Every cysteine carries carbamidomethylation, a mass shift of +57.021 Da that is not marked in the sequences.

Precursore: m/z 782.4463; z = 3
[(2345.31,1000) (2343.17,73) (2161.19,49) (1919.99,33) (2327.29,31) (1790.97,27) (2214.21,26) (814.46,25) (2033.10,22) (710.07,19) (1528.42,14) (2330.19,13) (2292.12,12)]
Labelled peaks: 814.46 y14(2+) | 1790.97 y15 | 1919.99 y16 | 2033.10 y17 | 2161.19 y18 | 2214.21 b19 | 2345.31 p
Best hit: ALKIEYPKNIHLIRGNHESL
Est. probability: 90%
Other possibilities: n/a
Molecular formula: C106H173N31O29
Calculated monoisotopic mass: 2344.3015 Da
Share of listed intensity explained: 88%
Bond coverage: 6 of 19
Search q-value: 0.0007
Order not shown by the fragments: A1-L2, P7-S19

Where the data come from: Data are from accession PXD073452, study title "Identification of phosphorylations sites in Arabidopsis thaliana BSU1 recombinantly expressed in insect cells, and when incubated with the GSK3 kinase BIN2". Source species: Arabidopsis thaliana. The proteins underwent chymotrypsin digestion.